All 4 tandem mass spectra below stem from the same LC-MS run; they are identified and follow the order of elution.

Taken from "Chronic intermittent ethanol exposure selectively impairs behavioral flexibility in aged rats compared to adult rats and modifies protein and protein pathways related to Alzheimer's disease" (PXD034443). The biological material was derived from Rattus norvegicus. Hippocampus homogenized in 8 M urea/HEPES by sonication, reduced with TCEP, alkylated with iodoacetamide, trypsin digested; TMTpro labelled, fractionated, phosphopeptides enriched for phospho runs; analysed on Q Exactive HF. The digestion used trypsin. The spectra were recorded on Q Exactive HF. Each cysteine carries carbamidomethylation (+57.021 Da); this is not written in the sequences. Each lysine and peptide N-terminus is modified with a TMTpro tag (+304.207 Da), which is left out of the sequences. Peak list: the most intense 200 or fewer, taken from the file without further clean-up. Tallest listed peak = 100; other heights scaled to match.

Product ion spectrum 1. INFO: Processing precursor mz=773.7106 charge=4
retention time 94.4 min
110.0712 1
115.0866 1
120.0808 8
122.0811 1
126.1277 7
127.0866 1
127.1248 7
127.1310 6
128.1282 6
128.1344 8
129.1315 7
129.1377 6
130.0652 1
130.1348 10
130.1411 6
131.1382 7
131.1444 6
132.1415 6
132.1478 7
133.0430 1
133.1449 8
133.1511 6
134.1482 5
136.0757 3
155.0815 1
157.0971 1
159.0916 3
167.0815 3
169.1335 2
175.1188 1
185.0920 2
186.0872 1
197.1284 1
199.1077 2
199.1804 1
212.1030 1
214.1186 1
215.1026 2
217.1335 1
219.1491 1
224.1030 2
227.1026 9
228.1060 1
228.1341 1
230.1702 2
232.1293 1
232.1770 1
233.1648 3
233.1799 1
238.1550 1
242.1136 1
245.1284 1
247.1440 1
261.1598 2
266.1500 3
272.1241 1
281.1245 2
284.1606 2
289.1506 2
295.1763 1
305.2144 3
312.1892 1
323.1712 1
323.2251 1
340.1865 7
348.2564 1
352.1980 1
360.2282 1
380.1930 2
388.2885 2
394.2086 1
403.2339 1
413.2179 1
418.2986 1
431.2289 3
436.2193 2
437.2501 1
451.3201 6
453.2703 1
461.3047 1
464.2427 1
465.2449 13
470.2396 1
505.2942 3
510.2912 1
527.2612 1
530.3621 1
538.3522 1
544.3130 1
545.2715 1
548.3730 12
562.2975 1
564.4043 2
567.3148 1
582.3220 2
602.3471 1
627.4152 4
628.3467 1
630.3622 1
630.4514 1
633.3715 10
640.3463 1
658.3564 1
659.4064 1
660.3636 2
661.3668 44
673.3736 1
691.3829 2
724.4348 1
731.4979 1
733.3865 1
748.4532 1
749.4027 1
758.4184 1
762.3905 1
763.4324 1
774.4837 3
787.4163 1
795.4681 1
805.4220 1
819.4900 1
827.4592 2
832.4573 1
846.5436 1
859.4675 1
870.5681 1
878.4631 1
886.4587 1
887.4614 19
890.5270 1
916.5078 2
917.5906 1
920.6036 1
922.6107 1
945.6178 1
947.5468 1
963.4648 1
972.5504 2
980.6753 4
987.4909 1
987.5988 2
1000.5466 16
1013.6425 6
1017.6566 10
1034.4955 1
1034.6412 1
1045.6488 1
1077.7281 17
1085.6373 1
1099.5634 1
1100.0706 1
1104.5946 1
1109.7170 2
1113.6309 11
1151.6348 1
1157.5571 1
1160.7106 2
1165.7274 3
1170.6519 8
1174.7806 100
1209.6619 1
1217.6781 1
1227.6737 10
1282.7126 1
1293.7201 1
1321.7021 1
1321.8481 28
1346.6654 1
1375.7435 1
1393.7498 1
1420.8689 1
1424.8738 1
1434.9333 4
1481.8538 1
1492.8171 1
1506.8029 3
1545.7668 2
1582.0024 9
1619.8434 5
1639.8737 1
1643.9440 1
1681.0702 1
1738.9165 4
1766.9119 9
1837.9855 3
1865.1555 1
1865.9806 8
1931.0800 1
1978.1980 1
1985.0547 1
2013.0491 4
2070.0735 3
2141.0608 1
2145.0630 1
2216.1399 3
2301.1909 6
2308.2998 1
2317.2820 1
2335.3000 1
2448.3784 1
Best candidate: CPVPELLGGPSVFIFPPKPK
Estimated confidence: 99%
Modifications: only the fixed ones
Calculated mass: 3090.8126 Da
Bonds covered: 18 of 19
Residues the ladder does not order: P10-S11
Fragment annotation:
1174.7806  y(5)
661.3668  b(3)
1321.8481  y(6)
887.4614  b(5)
1077.7281  y(4)
1000.5466  b(6)
465.2449  b(1)
548.3730  y(2)
1113.6309  b(7)
1227.6737  b(9)
633.3715  a(3)
130.1348  reporter
227.1026  internal PE
1582.0024  y(8)
1170.6519  b(8)
133.1449  reporter
120.0808  imm. F
128.1344  reporter
126.1277  reporter
340.1865  internal PEL
132.1478  reporter
127.1248  reporter
129.1315  reporter
131.1382  reporter
133.1511  reporter
131.1444  reporter
128.1282  reporter
130.1411  reporter
132.1415  reporter
451.3201  y(1)
127.1310  reporter
129.1377  reporter
134.1482  reporter
1434.9333  y(7)
627.4152  internal PPK
980.6753  y(3)
167.0815  internal PS-H2O
431.2289  internal PSVF
266.1500  internal PSV-H2O
233.1648  internal FI-CO
305.2144  whole tag
774.4837  internal FPPK
261.1598  internal FI
284.1606  internal PSV
169.1335  internal PV-CO
199.1077  internal PE-CO
224.1030  internal GPS-H2O
185.0920  internal PS
972.5504  a(6)
691.3829  internal PSVFIF
510.2912  internal PELLG
530.3621  y(2)-H2O
157.0971  internal PS-CO
562.2975  b(2)
217.1335  internal FP-CO
544.3130  internal PSVFI
1865.1555  y(11)
453.2703  internal PELL
155.0815  internal GP
1393.7498  b(11)-H2O
567.3148  internal PELLGG
859.4675  a(5)
1492.8171  b(12)-H2O
245.1284  internal FP
247.1440  internal VF
1681.0702  y(9)
360.2282  internal VFI
197.1284  internal PV
127.0866  internal GP-CO
437.2501  a(1)
758.4184  b(4)
242.1136  internal GPS
1639.8737  b(13)-H2O
1209.6619  b(9)-H2O
219.1491  internal VF-CO
228.1341  internal LGG
212.1030  internal GGP
1085.6373  a(7)
133.0430  imm. C(cam)
228.1060  internal PE 13C

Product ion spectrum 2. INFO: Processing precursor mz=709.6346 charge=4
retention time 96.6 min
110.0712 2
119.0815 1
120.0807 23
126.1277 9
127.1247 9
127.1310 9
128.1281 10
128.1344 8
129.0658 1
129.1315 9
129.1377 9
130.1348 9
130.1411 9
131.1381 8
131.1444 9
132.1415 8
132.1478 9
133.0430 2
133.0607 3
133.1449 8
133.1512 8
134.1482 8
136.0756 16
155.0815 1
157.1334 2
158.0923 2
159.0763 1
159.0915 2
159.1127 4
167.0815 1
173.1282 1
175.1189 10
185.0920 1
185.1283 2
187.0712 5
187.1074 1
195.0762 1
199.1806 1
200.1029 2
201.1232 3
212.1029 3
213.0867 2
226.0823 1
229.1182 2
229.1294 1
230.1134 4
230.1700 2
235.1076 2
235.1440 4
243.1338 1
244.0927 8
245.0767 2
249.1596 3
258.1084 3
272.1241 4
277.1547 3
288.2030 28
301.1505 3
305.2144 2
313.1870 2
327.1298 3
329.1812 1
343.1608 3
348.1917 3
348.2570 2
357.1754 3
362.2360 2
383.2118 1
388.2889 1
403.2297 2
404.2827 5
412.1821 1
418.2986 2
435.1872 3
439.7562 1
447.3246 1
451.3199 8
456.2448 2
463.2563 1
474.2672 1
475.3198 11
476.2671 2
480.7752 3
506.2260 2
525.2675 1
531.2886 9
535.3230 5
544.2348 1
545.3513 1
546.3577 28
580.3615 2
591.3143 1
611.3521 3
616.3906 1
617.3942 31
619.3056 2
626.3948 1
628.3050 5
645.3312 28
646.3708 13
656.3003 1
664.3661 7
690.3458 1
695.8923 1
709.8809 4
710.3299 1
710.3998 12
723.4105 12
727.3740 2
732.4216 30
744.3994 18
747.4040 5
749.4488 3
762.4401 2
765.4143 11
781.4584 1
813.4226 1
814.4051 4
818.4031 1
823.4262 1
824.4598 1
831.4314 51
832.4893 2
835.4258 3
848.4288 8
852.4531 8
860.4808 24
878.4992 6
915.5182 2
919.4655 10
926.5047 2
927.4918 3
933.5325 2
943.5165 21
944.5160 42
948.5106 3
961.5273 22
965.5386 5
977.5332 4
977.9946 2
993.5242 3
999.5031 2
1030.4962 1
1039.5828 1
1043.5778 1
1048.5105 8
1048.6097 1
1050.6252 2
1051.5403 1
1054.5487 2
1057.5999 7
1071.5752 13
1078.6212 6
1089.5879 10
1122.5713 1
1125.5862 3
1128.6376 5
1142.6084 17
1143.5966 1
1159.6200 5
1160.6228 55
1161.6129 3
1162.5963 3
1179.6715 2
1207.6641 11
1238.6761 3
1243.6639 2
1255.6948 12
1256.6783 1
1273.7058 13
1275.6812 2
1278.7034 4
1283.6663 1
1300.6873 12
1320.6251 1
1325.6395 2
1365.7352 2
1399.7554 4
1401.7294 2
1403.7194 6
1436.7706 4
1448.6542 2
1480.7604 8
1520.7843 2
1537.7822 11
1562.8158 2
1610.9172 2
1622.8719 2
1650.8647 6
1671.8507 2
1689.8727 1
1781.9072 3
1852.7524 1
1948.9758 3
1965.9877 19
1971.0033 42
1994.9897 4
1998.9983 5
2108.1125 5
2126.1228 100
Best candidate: GLAADQTQALYVGDAILSVNGADLR
Estimated confidence: 99%
Modifications: only the fixed ones
Calculated mass: 2834.5099 Da
Bonds covered: 24 of 24
Residues the ladder does not order: none
Fragment annotation:
1160.6228  b(9)
831.4314  y(8)
944.5160  y(9)
617.3942  b(4)
732.4216  b(5)
645.3312  y(6)
546.3577  b(3)
288.2030  y(2)
860.4808  b(6)
961.5273  b(7)
943.5165  b(7)-H2O
744.3994  y(7)
1142.6084  b(9)-H2O
136.0756  imm. Y
1071.5752  b(8)-H2O
1273.7058  b(10)
1300.6873  y(13)
1255.6948  b(10)-H2O
475.3198  b(2)
175.1189  y(1)
128.1281  reporter
1089.5879  b(8)
531.2886  y(5)
127.1310  reporter
129.1377  reporter
129.1315  reporter
132.1478  reporter
126.1277  reporter
127.1247  reporter
130.1411  reporter
130.1348  reporter
131.1444  reporter
132.1415  reporter
131.1381  reporter
128.1344  reporter
133.1449  reporter
134.1482  reporter
133.1512  reporter
244.0927  internal DQ
1057.5999  y(10)
187.0712  internal AD
1128.6376  y(11)
628.3050  y(6)-NH3
230.1134  internal QT
272.1241  internal VGD
1399.7554  y(14)
1436.7706  b(11)
159.1127  internal SV-CO
814.4051  y(8)-NH3
357.1754  internal GDAI
301.1505  internal TQA
435.1872  internal YVGD
212.1029  internal QT-H2O
927.4918  y(9)-NH3
201.1232  internal LS
249.1596  internal LY-CO
277.1547  internal LY
343.1608  internal VGDA
348.1917  internal ALY
258.1084  internal AAD
832.4893  a(6)
313.1870  internal QAL
1243.6639  y(12)
305.2144  whole tag
200.1029  internal QA
926.5047  y(9)-H2O
403.2297  y(3)
157.1334  internal LA-CO
933.5325  a(7)
362.2360  b(1)
185.1283  internal LA
1562.8158  y(15)
158.0923  y(1)-NH3
229.1182  internal DL
727.3740  y(7)-NH3
129.0658  internal GA
173.1282  internal LS-CO
1143.5966  b(9)-NH3
1256.6783  b(10)-NH3
1689.8727  b(14)-H2O
813.4226  y(8)-H2O
447.3246  a(2)
474.2672  y(4)
187.1074  internal SV
159.0763  internal AD-CO
1039.5828  y(10)-H2O
1283.6663  y(13)-NH3

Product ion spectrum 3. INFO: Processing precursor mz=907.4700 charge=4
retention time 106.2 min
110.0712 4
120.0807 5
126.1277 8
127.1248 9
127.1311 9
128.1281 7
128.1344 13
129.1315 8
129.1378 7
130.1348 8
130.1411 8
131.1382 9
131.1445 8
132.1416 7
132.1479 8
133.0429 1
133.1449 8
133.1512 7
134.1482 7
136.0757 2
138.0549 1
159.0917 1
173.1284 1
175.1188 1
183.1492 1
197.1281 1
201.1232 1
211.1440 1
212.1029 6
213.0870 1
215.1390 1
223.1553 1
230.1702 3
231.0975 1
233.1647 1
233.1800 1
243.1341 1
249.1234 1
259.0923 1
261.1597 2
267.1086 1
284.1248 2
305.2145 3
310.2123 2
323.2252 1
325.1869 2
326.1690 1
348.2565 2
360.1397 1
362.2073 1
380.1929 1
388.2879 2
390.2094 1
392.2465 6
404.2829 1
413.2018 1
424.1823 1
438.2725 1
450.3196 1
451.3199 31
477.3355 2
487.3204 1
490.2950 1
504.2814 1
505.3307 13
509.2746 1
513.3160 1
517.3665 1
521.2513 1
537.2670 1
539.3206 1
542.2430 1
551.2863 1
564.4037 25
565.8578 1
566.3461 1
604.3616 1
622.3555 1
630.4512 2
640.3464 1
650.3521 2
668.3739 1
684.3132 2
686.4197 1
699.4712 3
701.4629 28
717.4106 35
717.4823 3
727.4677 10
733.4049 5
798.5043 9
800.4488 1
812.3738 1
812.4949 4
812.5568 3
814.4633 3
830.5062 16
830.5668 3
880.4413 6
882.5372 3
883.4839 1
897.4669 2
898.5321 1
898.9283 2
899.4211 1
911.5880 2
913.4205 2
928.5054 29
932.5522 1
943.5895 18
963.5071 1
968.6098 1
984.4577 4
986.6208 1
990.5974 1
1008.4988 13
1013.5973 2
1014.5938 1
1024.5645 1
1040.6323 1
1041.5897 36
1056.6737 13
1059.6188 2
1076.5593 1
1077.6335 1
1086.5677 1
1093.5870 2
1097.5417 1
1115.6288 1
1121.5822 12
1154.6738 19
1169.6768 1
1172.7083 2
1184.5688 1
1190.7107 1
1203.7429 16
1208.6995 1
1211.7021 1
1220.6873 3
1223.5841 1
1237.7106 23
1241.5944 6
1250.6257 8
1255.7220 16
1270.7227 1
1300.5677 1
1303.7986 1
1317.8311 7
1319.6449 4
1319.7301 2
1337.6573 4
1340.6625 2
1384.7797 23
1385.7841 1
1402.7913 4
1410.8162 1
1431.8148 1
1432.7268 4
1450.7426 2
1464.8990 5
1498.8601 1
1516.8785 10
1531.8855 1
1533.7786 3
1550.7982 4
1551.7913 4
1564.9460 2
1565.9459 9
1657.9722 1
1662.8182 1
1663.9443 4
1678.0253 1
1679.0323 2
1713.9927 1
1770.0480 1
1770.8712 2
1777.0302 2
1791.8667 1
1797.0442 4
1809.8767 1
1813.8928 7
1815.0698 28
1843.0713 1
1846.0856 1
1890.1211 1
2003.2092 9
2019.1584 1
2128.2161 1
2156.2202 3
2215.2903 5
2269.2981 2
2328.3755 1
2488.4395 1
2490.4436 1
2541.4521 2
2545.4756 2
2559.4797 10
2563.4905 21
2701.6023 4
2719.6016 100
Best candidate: VLLSICSLLTDCNPADPLVGSIATQYMTNR
Estimated confidence: 90%
Modifications: only the fixed ones
Calculated mass: 3625.8479 Da
Bonds covered: 21 of 29
Residues the ladder does not order: T10-D16, P17-L18, T28-N29
Fragment annotation:
128.1344  reporter
131.1382  reporter
127.1311  reporter
127.1248  reporter
130.1411  reporter
129.1315  reporter
131.1445  reporter
126.1277  reporter
132.1479  reporter
130.1348  reporter
133.1449  reporter
132.1416  reporter
133.1512  reporter
134.1482  reporter
129.1378  reporter
128.1281  reporter
1241.5944  y(11)
1550.7982  y(14)
984.4577  y(8)
1551.7913  y(14) 13C
699.4712  b(4)-H2O
830.5668  b(5)
717.4823  b(4)
812.5568  b(5)-H2O
305.2145  whole tag
1533.7786  y(14)-NH3
1059.6188  b(7)-H2O
913.4205  y(7)
630.4512  b(3)
1340.6625  y(12)
1172.7083  b(8)-H2O
136.0757  imm. Y
684.3132  y(5)
175.1188  y(1)
1190.7107  b(8)
1303.7986  b(9)
133.0429  imm. C(cam)
517.3665  b(2)
404.2829  b(1)
990.5974  b(6)
1077.6335  b(7)
521.2513  y(4)
812.3738  y(6)
1097.5417  y(9)
1184.5688  y(10)
390.2094  y(3)
1223.5841  y(11)-H2O

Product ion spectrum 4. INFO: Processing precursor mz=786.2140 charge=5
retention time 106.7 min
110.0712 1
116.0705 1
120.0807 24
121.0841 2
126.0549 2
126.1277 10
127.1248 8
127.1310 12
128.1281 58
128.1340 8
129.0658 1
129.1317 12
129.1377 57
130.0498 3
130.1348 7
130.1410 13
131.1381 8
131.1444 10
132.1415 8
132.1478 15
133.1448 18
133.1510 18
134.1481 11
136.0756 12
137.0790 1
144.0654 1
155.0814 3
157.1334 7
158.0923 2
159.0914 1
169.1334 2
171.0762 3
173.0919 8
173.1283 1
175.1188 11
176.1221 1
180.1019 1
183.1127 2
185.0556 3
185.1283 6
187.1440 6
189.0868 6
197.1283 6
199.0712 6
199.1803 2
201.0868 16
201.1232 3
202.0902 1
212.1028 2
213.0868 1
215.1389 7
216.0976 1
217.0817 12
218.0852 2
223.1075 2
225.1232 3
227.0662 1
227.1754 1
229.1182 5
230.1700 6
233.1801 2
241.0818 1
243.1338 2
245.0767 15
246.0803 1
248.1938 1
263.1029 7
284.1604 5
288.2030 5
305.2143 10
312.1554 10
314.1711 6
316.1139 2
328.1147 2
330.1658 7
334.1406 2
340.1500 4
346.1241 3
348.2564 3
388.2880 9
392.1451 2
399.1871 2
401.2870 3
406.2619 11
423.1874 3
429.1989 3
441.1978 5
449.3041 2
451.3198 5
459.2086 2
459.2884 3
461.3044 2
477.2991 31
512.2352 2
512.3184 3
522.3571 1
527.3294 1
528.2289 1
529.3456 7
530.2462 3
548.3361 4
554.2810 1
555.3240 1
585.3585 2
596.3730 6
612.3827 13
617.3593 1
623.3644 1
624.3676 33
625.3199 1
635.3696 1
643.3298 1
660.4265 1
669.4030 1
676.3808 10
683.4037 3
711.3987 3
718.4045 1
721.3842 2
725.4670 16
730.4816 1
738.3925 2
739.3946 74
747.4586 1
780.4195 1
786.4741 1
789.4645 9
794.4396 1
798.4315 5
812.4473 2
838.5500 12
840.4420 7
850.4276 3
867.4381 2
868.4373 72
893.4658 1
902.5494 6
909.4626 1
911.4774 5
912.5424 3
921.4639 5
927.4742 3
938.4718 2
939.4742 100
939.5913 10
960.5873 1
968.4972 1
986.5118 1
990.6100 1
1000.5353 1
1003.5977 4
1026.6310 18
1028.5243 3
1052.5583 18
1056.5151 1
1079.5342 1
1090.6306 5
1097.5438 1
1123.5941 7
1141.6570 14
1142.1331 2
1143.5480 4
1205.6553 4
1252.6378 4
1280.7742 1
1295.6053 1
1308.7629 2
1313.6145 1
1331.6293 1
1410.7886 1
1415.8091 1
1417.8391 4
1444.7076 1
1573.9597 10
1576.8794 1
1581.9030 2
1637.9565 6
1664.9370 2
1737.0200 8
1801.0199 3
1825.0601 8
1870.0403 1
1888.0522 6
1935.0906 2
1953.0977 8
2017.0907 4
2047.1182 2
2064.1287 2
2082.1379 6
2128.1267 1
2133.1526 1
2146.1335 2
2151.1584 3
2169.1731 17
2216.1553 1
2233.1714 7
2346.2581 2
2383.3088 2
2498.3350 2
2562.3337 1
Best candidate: TAFDEAIAELDTLSEESYKDSTLIM[Oxidation]QLLR
Estimated confidence: 99%
Modifications: oxidation on M25
Calculated mass: 3926.0368 Da
Bonds covered: 27 of 28
Residues the ladder does not order: D11-T12
Fragment annotation:
939.4742  b(6)
739.3946  b(4)
868.4373  b(5)
128.1281  reporter
129.1377  reporter
624.3676  b(3)
477.2991  b(2)
120.0807  imm. F
1026.6310  y(9)-CH4SO
1052.5583  b(7)
133.1448  reporter
133.1510  reporter
2169.1731  y(16)-CH4SO
725.4670  y(6)-CH4SO
201.0868  internal EA
245.0767  internal DE
132.1478  reporter
1141.6570  y(10)-CH4SO
612.3827  y(5)-CH4SO
130.1410  reporter
127.1310  reporter
217.0817  internal DT
136.0756  imm. Y
129.1317  reporter
838.5500  y(7)-CH4SO
175.1188  y(1)
406.2619  b(1)
134.1481  reporter
312.1554  internal LDT-H2O
126.1277  reporter
676.3808  y(5)
1573.9597  y(11)-CH4SO
131.1444  reporter
305.2143  whole tag
789.4645  y(6)
173.0919  internal EA-CO
127.1248  reporter
131.1381  reporter
1953.0977  y(14)-CH4SO
132.1415  reporter
1737.0200  y(12)-CH4SO
128.1340  reporter
330.1658  internal LDT
215.1389  internal TL
130.1348  reporter
840.4420  a(5)
263.1029  internal FD
529.3456  y(4)
1123.5941  b(8)
2233.1714  y(16)
157.1334  internal AI-CO
189.0868  internal ST
185.1283  internal AI
2082.1379  y(15)-CH4SO
1888.0522  y(13)
187.1440  internal TL-CO
314.1711  internal EAI
596.3730  a(3)
902.5494  y(7)
197.1283  internal TL-H2O
1637.9565  y(11)
199.0712  internal DT-H2O
911.4774  a(6)
798.4315  internal SYKD
921.4639  b(6)-H2O
288.2030  y(2)
1090.6306  y(9)
229.1182  internal LD
1205.6553  y(10)
548.3361  internal KD
1003.5977  y(8)
1252.6378  b(9)
2017.0907  y(14)
225.1232  internal EL-H2O
429.1989  internal DEAI
711.3987  a(4)
1801.0199  y(12)
850.4276  b(5)-H2O
512.3184  y(4)-NH3
683.4037  internal SYK
201.1232  internal LS
401.2870  y(3)
171.0762  internal ST-H2O
346.1241  internal SEE
459.2884  b(2)-H2O
316.1139  internal DEA
328.1147  internal SEE-H2O
243.1338  internal EL
2498.3350  y(19)-CH4SO
2146.1335  y(15)
392.1451  internal FDE
334.1406  internal AFD
459.2086  internal ELDT
121.0841  imm. F 13C
2383.3088  y(18)-CH4SO
812.4473  internal ESYK
449.3041  a(2)
199.1803  internal LI-CO
721.3842  b(4)-H2O
183.1127  internal LS-H2O
158.0923  y(1)-NH3
2346.2581  y(17)
218.0852  internal DT 13C
246.0803  internal DE 13C
2216.1553  y(16)-NH3
202.0902  internal EA 13C
1000.5353  y(14)-NH3^2
173.1283  internal LS-CO
1870.0403  y(13)-H2O
635.3696  internal KDS
137.0790  imm. Y 13C
2128.1267  y(15)-H2O
227.1754  internal LI
2562.3337  y(19)
227.0662  internal DE-H2O
176.1221  y(1) 13C
617.3593  internal KDS-H2O